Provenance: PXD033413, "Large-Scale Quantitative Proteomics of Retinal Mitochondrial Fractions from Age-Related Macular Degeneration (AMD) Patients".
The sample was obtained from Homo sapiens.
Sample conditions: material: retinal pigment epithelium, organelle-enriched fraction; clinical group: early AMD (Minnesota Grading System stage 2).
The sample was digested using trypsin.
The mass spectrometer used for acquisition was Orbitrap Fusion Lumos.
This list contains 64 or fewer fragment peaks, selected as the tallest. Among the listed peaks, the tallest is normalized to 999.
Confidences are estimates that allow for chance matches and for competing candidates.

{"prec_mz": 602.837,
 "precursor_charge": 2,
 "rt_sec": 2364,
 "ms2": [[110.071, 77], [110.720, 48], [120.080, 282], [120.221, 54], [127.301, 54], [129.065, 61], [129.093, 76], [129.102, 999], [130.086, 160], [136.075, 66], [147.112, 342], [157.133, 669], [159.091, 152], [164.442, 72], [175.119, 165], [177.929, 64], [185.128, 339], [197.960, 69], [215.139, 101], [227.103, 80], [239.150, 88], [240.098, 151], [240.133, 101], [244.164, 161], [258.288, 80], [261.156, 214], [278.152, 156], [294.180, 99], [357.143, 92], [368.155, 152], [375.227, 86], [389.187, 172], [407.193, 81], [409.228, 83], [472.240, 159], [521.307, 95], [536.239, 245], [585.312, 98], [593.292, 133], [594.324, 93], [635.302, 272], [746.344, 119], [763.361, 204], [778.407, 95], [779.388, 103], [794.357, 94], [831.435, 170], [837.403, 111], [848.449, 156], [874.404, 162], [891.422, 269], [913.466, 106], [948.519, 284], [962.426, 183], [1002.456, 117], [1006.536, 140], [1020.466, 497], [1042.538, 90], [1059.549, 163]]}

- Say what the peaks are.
  147.112 = y1 +K; 261.156 = y2 +N; 521.307 = y4 +FI; 778.407 = y6 +EQ; 948.519 = y8 +GL; 831.435 = b7; 129.102 = y1-H2O; 130.086 = y1-NH3; 1059.549 = y9-NH3; 239.150 = b2-H2O; 240.133 = b2-NH3; 594.324 = precursor-NH3++; 120.080 = imm F

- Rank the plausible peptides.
  KQGLEQFINK
Confidence: 99%
Probably mixed in: ALEQQVEEMK (2+), giving 185.128 = b2; 278.152 = y2; 407.193 = y3; 536.239 = y4; 635.302 = y5; 763.361 = y6; 891.422 = y7; 1020.466 = y8